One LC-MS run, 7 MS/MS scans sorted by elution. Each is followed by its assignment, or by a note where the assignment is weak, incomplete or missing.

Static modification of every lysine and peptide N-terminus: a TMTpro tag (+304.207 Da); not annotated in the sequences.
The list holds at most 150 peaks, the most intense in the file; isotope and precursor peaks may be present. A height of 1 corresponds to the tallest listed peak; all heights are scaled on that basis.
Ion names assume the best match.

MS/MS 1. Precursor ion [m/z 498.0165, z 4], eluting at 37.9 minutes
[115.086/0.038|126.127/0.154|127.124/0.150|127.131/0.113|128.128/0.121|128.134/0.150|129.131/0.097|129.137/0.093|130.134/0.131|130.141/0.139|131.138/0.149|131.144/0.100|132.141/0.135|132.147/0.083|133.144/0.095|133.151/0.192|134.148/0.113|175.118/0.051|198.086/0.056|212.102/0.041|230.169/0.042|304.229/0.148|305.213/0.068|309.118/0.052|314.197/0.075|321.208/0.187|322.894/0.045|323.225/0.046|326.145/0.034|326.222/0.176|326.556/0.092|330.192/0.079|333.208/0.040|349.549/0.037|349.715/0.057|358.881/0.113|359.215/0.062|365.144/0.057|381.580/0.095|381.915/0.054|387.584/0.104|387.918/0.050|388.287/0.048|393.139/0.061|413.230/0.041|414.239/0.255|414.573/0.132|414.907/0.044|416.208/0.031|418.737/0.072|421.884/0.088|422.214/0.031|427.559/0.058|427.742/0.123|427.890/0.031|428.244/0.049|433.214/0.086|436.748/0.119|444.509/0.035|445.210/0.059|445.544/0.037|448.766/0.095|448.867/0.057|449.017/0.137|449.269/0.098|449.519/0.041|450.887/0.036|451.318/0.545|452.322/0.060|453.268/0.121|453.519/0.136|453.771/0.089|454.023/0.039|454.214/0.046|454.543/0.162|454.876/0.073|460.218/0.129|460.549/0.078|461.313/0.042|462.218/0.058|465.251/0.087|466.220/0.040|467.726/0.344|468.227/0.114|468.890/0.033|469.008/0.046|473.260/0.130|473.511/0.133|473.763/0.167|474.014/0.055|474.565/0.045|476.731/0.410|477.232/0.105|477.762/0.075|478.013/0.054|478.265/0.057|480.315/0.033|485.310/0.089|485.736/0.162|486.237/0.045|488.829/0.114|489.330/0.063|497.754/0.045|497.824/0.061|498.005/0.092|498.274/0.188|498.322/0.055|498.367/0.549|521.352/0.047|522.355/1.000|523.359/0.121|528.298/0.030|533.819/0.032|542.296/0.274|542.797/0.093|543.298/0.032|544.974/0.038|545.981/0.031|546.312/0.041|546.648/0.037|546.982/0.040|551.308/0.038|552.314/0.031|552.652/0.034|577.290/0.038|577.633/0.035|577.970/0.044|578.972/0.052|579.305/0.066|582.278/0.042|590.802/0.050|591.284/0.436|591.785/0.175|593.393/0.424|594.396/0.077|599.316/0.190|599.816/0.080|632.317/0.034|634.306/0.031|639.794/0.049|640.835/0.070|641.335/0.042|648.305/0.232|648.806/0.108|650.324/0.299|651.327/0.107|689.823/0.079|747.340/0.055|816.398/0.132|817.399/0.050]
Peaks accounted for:
522.355  y2
451.318  y1
591.284  b8++
593.393  y3
476.731  b6-H2O++
542.296  b8-H3PO4++
648.305  b9++
133.151  tag reporter
599.316  b9-H3PO4++
591.785  b8++ isotope
485.736  b6++
126.127  tag reporter
127.124  tag reporter
128.134  tag reporter
131.138  tag reporter
130.141  tag reporter
132.141  tag reporter
130.134  tag reporter
523.359  y2 isotope
128.128  tag reporter
436.748  b6-H3PO4++
127.131  tag reporter
134.148  tag reporter
648.806  b9++ isotope
477.232  b6-H2O++ isotope
131.144  tag reporter
129.131  tag reporter
133.144  tag reporter
129.137  tag reporter
542.797  b8-H3PO4++ isotope
433.214  b5-H2O++
132.147  tag reporter
599.816  b9-H3PO4++ isotope
689.823  b10-H2O++
594.396  y3 isotope
314.197  b3-H3PO4++
305.213  cleaved tag
452.322  y1 isotope
349.715  b4-H3PO4++
639.794  b9-NH3++
486.237  b6++ isotope
582.278  b8-H2O++
461.313  b1
212.102  int(PN)
326.145  int(PNN)
543.298  b8-H3PO4++ 2nd isotope
Best match: RPS[Phospho]ASSPNNTAAK (good); RPSASS[Phospho]PNNTAAK (speculative)
Stretches of unproven order: P2-S6, P7-N8

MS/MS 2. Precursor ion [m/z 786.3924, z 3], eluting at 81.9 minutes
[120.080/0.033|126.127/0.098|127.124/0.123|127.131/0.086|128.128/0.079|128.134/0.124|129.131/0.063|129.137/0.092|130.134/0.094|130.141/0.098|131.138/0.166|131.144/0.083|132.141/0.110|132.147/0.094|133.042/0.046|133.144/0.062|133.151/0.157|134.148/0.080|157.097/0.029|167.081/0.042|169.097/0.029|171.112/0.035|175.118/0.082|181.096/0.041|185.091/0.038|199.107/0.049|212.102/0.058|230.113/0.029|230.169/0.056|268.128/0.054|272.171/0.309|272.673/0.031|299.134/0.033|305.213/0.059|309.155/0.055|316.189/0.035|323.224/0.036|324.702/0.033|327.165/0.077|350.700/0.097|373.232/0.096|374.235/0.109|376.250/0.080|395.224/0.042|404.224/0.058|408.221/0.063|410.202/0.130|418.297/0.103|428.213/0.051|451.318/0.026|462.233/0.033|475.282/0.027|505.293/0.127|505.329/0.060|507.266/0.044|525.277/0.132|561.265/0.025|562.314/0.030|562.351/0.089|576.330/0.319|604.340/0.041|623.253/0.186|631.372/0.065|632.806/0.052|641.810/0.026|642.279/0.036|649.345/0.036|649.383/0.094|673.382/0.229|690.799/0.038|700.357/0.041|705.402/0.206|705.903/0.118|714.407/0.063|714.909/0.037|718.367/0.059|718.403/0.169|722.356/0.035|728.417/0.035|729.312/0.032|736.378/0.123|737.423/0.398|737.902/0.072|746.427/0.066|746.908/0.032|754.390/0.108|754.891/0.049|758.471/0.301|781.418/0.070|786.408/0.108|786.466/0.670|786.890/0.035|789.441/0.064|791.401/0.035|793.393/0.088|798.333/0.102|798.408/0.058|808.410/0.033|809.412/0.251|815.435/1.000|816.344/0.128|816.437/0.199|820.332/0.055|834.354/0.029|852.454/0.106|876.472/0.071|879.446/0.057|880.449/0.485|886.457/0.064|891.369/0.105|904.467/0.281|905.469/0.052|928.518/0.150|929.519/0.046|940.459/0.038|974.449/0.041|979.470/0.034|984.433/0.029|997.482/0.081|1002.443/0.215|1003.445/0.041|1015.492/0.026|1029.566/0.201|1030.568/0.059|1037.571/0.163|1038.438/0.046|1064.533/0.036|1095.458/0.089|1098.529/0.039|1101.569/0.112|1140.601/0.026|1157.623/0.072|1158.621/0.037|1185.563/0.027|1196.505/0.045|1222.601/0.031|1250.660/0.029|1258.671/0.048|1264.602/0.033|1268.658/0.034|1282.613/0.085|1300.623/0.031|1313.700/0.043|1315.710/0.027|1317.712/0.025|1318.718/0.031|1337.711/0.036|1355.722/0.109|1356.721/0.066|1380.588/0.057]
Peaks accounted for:
815.435  y7
904.467  b7-H3PO4
1002.443  b7
1029.566  y9
816.437  y7 isotope
131.138  tag reporter
133.151  tag reporter
928.518  y8
816.344  b5-H2O
128.134  tag reporter
127.124  tag reporter
736.378  b5-H3PO4
132.141  tag reporter
1355.722  y12
130.141  tag reporter
126.127  tag reporter
130.134  tag reporter
132.147  tag reporter
129.137  tag reporter
127.131  tag reporter
131.144  tag reporter
175.118  y1
134.148  tag reporter
128.128  tag reporter
327.165  int(PTQ)
1157.623  y10
1356.721  y12 isotope
129.131  tag reporter
408.221  y7++
133.144  tag reporter
1030.568  y9 isotope
305.213  cleaved tag
798.408  y7-NH3
404.224  y3
309.155  int(PTQ-H2O)
905.469  b7-H3PO4 isotope
428.213  int(PTQT)
1258.671  y11
929.519  y8 isotope
1003.445  b7 isotope
974.449  a7
604.340  y5
1158.621  y10 isotope
642.279  b3-H2O
1337.711  y12-H2O
649.345  b4-H3PO4
299.134  int(PNS)
729.312  b4-H2O
562.314  b3-H3PO4
984.433  b7-H2O
834.354  b5
475.282  b2-H3PO4
1140.601  y10-NH3
Best match: S[Phospho]TSSSPAPTQTLPNSITQR (fair); ST[Phospho]SSSPAPTQTLPNSITQR (speculative); STS[Phospho]SSPAPTQTLPNSITQR (speculative)

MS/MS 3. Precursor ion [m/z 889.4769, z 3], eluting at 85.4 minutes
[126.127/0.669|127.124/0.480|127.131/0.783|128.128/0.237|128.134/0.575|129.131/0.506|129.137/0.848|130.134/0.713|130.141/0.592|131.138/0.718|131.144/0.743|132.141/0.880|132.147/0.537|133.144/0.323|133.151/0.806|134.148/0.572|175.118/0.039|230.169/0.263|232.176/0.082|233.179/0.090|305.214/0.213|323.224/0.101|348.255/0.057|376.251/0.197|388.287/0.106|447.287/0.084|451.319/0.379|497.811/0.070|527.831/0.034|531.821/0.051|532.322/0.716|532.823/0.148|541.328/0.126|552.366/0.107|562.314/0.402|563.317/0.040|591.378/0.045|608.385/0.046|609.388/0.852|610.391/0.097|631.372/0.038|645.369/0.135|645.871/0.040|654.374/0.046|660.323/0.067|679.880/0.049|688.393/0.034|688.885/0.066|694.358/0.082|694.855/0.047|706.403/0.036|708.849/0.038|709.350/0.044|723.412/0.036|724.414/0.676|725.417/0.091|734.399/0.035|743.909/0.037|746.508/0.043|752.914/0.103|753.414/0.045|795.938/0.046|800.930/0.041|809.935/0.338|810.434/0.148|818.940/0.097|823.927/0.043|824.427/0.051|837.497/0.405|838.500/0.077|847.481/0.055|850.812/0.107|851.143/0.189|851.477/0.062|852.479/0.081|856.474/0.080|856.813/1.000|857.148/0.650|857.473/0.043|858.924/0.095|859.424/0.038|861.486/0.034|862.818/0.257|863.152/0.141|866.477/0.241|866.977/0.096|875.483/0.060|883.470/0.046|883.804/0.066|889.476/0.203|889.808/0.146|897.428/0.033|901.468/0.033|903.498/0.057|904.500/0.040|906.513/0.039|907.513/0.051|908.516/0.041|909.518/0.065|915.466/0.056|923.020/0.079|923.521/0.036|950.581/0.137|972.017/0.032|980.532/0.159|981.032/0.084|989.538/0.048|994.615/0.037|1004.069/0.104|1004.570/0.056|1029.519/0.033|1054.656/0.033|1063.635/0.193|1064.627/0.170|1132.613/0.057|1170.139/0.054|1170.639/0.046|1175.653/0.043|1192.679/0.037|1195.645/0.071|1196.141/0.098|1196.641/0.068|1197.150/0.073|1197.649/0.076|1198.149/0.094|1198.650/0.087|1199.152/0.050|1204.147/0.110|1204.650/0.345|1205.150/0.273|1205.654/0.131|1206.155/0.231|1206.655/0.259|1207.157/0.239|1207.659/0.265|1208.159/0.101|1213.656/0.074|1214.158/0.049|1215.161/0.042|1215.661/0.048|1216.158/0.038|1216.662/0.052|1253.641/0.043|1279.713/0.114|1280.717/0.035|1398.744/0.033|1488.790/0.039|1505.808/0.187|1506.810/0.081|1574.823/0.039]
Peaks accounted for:
856.813  precursor-H3PO4+++
132.141  tag reporter
609.388  y3
129.137  tag reporter
133.151  tag reporter
127.131  tag reporter
131.144  tag reporter
131.138  tag reporter
532.322  b5-H3PO4++
130.134  tag reporter
724.414  y4
126.127  tag reporter
857.148  precursor-H3PO4+++ isotope
130.141  tag reporter
128.134  tag reporter
134.148  tag reporter
132.147  tag reporter
129.131  tag reporter
127.124  tag reporter
837.497  y5
562.314  b3
451.319  y1
809.935  b10-H3PO4++
133.144  tag reporter
866.477  b11-H3PO4++
128.128  tag reporter
305.214  cleaved tag
889.476  precursor+++
376.251  b1
1063.635  b5-H3PO4
1505.808  y11
980.532  b13-H3PO4++
810.434  b10-H3PO4++ isotope
532.823  b5-H3PO4++ isotope
889.808  precursor+++ isotope
950.581  y6
645.369  b7-H3PO4++
1279.713  y9
552.366  y2
1004.069  y13-H3PO4++
752.914  b9-H3PO4++
610.391  y3 isotope
866.977  b11-H3PO4++ isotope
858.924  b10++
725.417  y4 isotope
447.287  b2
981.032  b13-H3PO4++ isotope
694.358  b7++
1506.810  y11 isotope
923.020  b12-H3PO4++
838.500  y5 isotope
497.811  b4++
883.804  precursor-H2O+++ isotope
688.885  b8-H3PO4++
348.255  a1
915.466  b11++
1004.570  y13-H3PO4++ isotope
694.855  b7++ isotope
883.470  precursor-H2O+++
591.378  y3-H2O
753.414  b9-H3PO4++ isotope
1175.653  y8-NH3
645.871  b7-H3PO4++ isotope
563.317  b3 isotope
1488.790  y11-NH3
1574.823  y12-H3PO4
859.424  b10++ isotope
994.615  b4
1192.679  y8
706.403  y4-H2O
923.521  b12-H3PO4++ isotope
1280.717  y9 isotope
1029.519  b13++
Best match: AADKS[Phospho]PESQNLIDGTK (firm)
Stretches of unproven order: P6-E7, Q9-N10

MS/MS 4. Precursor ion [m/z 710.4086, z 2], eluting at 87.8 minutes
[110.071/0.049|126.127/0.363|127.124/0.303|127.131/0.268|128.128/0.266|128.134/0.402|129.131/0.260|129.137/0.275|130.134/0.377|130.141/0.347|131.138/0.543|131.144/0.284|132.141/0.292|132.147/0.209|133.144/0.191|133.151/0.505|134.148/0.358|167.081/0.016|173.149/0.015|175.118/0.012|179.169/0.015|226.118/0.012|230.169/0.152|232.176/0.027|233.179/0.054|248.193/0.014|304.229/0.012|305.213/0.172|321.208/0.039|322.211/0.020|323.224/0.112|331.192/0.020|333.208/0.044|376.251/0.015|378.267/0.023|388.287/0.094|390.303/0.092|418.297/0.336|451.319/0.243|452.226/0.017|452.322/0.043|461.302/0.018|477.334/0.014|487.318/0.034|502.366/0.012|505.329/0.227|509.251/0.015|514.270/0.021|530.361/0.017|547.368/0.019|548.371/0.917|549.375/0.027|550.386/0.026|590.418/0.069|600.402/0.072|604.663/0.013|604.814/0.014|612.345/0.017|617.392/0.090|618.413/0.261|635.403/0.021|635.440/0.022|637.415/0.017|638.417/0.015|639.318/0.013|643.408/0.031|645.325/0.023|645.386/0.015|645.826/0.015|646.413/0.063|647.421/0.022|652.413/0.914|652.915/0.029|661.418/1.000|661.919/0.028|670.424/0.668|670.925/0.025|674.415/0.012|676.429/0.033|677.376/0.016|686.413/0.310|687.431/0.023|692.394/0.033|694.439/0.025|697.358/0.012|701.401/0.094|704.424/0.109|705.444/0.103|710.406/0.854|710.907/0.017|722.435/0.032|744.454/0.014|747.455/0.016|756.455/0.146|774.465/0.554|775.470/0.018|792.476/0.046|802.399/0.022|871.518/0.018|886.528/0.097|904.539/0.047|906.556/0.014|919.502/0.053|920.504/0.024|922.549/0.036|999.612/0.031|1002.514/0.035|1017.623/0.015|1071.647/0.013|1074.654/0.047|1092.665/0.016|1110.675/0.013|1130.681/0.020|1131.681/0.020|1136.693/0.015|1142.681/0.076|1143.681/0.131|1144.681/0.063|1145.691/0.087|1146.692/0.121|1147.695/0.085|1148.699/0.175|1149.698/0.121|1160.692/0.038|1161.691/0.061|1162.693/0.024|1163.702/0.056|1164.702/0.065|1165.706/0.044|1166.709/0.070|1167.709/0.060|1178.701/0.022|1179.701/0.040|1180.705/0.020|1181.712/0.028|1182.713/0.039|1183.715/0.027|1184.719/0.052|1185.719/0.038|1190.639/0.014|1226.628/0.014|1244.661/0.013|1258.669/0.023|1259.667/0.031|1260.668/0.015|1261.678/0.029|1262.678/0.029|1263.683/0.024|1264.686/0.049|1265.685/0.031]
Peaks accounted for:
661.418  precursor-H3PO4++
548.371  y2
710.406  precursor++
774.465  b5-H3PO4
131.138  tag reporter
133.151  tag reporter
128.134  tag reporter
130.134  tag reporter
126.127  tag reporter
134.148  tag reporter
130.141  tag reporter
418.297  b1
127.124  tag reporter
132.141  tag reporter
131.144  tag reporter
129.137  tag reporter
127.131  tag reporter
128.128  tag reporter
618.413  b3
129.131  tag reporter
451.319  y1
505.329  b2
132.147  tag reporter
133.144  tag reporter
305.213  cleaved tag
704.424  y4-H3PO4
705.444  b4
701.401  precursor-H2O++
390.303  a1
617.392  y3-H3PO4
600.402  b3-H2O
590.418  a3
904.539  y6-H3PO4
452.322  y1 isotope
1002.514  y6
487.318  b2-H2O
661.919  precursor-H3PO4++ isotope
549.375  y2 isotope
687.431  b4-H2O
802.399  y4
775.470  b5-H3PO4 isotope
871.518  b6-H3PO4
530.361  y2-H2O
710.907  precursor++ isotope
477.334  a2
697.358  y3-H2O
Best match: LSISS[Phospho]PK (good)
Stretches of unproven order: none

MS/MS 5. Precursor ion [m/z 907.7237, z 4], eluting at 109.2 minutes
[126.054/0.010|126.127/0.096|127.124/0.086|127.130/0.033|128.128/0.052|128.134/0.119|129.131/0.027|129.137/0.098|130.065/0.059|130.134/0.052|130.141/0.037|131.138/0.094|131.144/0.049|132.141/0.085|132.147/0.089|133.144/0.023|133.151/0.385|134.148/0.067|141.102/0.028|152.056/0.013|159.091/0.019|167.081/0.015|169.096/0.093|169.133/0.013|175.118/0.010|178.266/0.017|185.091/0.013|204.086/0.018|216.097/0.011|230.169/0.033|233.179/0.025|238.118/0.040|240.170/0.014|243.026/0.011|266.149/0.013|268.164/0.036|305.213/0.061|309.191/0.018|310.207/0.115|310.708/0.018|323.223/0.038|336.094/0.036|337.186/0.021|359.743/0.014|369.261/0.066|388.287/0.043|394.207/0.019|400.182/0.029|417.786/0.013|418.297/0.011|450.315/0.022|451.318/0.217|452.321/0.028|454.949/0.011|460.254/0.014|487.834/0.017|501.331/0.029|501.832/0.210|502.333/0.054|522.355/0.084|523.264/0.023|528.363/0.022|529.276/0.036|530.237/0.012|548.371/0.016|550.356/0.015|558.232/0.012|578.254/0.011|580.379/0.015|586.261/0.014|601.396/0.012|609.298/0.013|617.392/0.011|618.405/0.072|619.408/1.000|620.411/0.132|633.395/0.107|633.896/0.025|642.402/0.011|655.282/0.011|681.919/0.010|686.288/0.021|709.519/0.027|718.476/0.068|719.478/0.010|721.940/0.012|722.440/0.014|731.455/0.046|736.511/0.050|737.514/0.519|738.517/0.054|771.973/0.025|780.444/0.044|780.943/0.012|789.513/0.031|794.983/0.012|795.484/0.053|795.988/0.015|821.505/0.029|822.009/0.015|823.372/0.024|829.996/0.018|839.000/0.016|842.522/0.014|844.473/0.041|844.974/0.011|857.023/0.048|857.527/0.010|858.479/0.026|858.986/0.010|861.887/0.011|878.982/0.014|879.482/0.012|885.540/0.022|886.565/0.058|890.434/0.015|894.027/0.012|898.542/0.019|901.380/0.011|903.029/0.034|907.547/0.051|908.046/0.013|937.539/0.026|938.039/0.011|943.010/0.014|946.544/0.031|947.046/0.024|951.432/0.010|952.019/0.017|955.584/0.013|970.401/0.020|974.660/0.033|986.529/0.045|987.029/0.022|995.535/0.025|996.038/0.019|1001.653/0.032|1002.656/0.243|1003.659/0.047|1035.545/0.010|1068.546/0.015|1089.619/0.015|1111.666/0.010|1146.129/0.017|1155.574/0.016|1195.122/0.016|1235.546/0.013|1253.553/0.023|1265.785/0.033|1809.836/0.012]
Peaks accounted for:
619.408  y3
737.514  b1
133.151  tag reporter
1002.656  b4
451.318  y1
501.832  b4++
620.411  y3 isotope
128.134  tag reporter
310.207  y3++
633.395  b7-H3PO4++
129.137  tag reporter
126.127  tag reporter
131.138  tag reporter
169.096  int(PA)
132.147  tag reporter
127.124  tag reporter
132.141  tag reporter
522.355  y2
718.476  y4
134.148  tag reporter
369.261  b1++
305.213  cleaved tag
886.565  y6
738.517  b1 isotope
502.333  b4++ isotope
795.484  b10-H3PO4++
128.128  tag reporter
130.134  tag reporter
131.144  tag reporter
1003.659  b4 isotope
731.455  b9-H3PO4++
986.529  b13-H2O++
780.444  b9++
844.473  b10++
130.141  tag reporter
336.094  int(S[Phospho]PA)
268.164  int(PAV)
903.029  b12-H3PO4++
127.130  tag reporter
974.660  a4
1265.785  b7-H3PO4
789.513  y5
946.544  b13-H3PO4++
400.182  int(SQSP)
452.321  y1 isotope
141.102  int(PA-CO)
709.519  a1
129.131  tag reporter
995.535  b13++
633.896  b7-H3PO4++ isotope
947.046  b13-H3PO4++ isotope
133.144  tag reporter
987.029  b13-H2O++ isotope
686.288  int(PPS[Phospho]PVQ)
159.091  imm(W)
996.038  b13++ isotope
310.708  y3++ isotope
952.019  b12++
1146.129  b17-H3PO4++
839.000  b11-H3PO4++
1195.122  b17++
167.081  int(SP-H2O)
795.988  b10-H3PO4++ isotope
550.356  b5++
878.982  b11-H2O++
586.261  int(PSTNW)
943.010  b12-H2O++
359.743  y4++
460.254  int(PPAPP)
417.786  b2++
266.149  int(PPA)
955.584  y7-H3PO4
185.091  int(SP)
601.396  y3-H2O
780.943  b9++ isotope
558.232  int(PPS[Phospho]PV)
879.482  b11-H2O++ isotope
216.097  int(QS)
844.974  b10++ isotope
681.919  b8-H3PO4++
1035.545  y7-H2O
719.478  y4 isotope
Best match: KPPAPPS[Phospho]PVQSQSPSTNWS[Phospho]PAVPAK (good)
Stretches of unproven order: P3-A4, P6-V9, S11-Q12, P14-N17, W18-S19

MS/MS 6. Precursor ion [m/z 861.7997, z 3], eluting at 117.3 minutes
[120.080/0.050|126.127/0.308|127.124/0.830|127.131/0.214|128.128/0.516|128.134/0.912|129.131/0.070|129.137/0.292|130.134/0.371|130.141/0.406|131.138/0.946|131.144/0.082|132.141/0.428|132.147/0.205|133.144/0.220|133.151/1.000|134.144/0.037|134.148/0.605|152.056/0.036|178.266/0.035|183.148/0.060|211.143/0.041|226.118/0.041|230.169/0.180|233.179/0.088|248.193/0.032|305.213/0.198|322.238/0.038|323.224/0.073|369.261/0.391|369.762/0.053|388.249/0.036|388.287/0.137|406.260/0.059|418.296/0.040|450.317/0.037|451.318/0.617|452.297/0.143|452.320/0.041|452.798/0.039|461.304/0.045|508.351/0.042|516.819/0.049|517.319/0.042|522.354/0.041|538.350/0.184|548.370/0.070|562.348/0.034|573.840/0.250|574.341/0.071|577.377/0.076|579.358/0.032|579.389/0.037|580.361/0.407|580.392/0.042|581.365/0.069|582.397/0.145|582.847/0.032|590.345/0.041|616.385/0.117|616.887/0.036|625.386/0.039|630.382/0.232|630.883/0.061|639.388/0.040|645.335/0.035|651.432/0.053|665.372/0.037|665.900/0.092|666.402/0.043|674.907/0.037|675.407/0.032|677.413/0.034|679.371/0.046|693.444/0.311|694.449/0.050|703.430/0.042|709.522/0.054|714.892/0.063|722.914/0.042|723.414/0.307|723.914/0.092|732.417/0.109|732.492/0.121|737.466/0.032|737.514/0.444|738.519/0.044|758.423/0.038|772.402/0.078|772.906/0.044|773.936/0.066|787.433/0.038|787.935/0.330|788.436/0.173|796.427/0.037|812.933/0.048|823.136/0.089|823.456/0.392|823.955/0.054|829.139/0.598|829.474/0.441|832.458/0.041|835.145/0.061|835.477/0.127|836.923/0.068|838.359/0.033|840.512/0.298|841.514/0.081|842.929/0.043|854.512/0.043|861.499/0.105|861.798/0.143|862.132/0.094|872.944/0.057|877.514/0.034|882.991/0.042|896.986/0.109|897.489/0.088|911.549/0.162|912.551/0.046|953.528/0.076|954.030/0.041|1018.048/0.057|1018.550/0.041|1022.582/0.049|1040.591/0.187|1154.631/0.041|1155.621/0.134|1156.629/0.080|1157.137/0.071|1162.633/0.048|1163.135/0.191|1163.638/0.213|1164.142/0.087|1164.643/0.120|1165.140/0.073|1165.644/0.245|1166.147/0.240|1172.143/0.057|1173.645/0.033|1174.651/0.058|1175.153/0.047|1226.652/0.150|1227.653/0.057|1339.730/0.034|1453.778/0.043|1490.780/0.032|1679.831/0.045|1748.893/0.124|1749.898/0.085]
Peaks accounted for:
133.151  tag reporter
131.138  tag reporter
128.134  tag reporter
127.124  tag reporter
451.318  y1
134.148  tag reporter
829.139  precursor-H3PO4+++
128.128  tag reporter
737.514  b1
829.474  precursor-H3PO4+++ isotope
132.141  tag reporter
580.361  y2
130.141  tag reporter
823.456  b10-H3PO4++
369.261  b1++
130.134  tag reporter
787.935  b9-H3PO4++
693.444  y3
126.127  tag reporter
723.414  b8-H3PO4++
840.512  y4
129.137  tag reporter
573.840  b5-H3PO4++
630.382  b6-H3PO4++
133.144  tag reporter
127.131  tag reporter
132.147  tag reporter
305.213  cleaved tag
1040.591  y6
788.436  b9-H3PO4++ isotope
911.549  y5
1226.652  y8
861.798  precursor+++
452.297  b3-H3PO4++
1155.621  y7
1748.893  y13-H3PO4
896.986  b11-H3PO4++
862.132  precursor+++ isotope
665.900  b7-H3PO4++
723.914  b8-H3PO4++ isotope
897.489  b11-H3PO4++ isotope
1749.898  y13-H3PO4 isotope
131.144  tag reporter
841.514  y4 isotope
1156.629  y7 isotope
772.402  b8++
953.528  b12-H3PO4++
574.341  b5-H3PO4++ isotope
129.131  tag reporter
581.365  y2 isotope
836.923  b9++
714.892  b7++
630.883  b6-H3PO4++ isotope
1018.048  b13-H3PO4++
1227.653  y8 isotope
823.955  b10-H3PO4++ isotope
709.522  a1
369.762  b1++ isotope
120.080  imm(F)
694.449  y3 isotope
516.819  b4-H3PO4++
1022.582  y6-H2O
912.551  y5 isotope
679.371  b6++
738.519  b1 isotope
772.906  b8++ isotope
666.402  b7-H3PO4++ isotope
1453.778  y10
517.319  b4-H3PO4++ isotope
1018.550  b13-H3PO4++ isotope
452.320  y1 isotope
954.030  b12-H3PO4++ isotope
452.798  b3-H3PO4++ isotope
134.144  tag reporter
1339.730  y9
562.348  y2-H2O
Best match: KPS[Phospho]ENLADEAFLEK (good)
Stretches of unproven order: P2-E4

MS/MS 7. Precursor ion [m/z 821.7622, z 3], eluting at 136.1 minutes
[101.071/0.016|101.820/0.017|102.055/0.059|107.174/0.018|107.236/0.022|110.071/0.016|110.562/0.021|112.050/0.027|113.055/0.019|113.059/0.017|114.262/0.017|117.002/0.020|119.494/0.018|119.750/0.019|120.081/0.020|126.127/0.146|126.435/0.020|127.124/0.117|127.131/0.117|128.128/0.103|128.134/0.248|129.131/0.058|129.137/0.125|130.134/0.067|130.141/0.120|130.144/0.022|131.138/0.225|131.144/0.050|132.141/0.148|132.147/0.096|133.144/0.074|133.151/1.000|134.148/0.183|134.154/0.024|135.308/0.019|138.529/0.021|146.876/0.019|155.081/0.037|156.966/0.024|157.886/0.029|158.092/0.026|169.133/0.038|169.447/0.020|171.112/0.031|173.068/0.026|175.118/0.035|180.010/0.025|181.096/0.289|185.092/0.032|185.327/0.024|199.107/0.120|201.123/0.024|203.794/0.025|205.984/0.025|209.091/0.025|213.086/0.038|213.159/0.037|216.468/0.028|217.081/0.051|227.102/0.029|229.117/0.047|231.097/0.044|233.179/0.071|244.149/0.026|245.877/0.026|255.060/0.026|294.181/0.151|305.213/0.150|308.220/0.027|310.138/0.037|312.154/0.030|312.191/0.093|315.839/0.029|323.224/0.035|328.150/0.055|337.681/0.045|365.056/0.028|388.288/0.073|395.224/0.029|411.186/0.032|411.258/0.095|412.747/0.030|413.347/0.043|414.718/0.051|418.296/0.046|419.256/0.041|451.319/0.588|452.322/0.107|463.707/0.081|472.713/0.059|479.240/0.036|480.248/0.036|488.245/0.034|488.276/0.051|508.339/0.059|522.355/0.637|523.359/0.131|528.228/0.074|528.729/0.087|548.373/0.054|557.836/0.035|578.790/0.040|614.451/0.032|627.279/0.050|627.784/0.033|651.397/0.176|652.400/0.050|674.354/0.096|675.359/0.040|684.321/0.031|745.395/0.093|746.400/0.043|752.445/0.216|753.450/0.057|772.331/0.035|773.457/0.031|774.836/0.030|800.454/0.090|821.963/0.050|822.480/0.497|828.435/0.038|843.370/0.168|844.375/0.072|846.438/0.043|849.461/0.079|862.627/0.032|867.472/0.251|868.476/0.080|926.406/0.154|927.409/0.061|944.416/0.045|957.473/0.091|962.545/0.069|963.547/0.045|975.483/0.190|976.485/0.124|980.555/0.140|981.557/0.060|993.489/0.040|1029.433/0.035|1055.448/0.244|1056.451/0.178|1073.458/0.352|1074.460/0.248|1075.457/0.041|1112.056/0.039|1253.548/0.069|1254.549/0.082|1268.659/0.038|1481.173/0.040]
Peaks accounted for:
133.151  tag reporter
522.355  y2
451.319  y1
1073.458  b6
181.096  int(PT-H2O)
867.472  y5
1074.460  b6 isotope
128.134  tag reporter
1055.448  b6-H2O
131.138  tag reporter
752.445  y4
975.483  b6-H3PO4
134.148  tag reporter
1056.451  b6-H2O isotope
651.397  y3
843.370  b4
926.406  b5-H2O
294.181  int(PTL-H2O)
305.213  cleaved tag
132.141  tag reporter
126.127  tag reporter
980.555  y6
523.359  y2 isotope
129.137  tag reporter
976.485  b6-H3PO4 isotope
130.141  tag reporter
199.107  int(PT)
127.124  tag reporter
127.131  tag reporter
452.322  y1 isotope
128.128  tag reporter
674.354  b3-H3PO4
132.147  tag reporter
411.258  int(PTLV)
745.395  b4-H3PO4
312.191  int(PTL)
1254.549  b8-H2O isotope
868.476  y5 isotope
849.461  y5-H2O
133.144  tag reporter
844.375  b4 isotope
1253.548  b8-H2O
962.545  y6-H2O
130.134  tag reporter
927.409  b5-H2O isotope
981.557  y6 isotope
102.055  imm(E)
129.131  tag reporter
753.450  y4 isotope
328.150  int(TEP)
488.276  b2-H3PO4
217.081  int(DT)
652.400  y3 isotope
131.144  tag reporter
229.117  int(LD)
963.547  y6-H2O isotope
944.416  b5
231.097  int(TE)
846.438  b5-H3PO4
746.400  b4-H3PO4 isotope
419.256  b1
1075.457  b6 2nd isotope
675.359  b3-H3PO4 isotope
213.086  int(TE-H2O)
310.138  int(TEP-H2O)
213.159  int(LV)
772.331  b3
171.112  int(PT-CO)
227.102  int(EP)
209.091  int(EP-H2O)
201.123  int(LD-CO)
134.154  tag reporter
130.144  tag reporter
Best match: NS[Phospho]WATEPTLVLDTEAK (firm)
Stretches of unproven order: S2-W3, P7-V10

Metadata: Phosphoproteomics runs (pSer/pThr/pTyr) of TMT-labelled multiplexed samples, acquired in several TMT batches, each fractionated before LC-MS. The peptides come from proteins digested with trypsin. The experiment used HCD for fragmentation.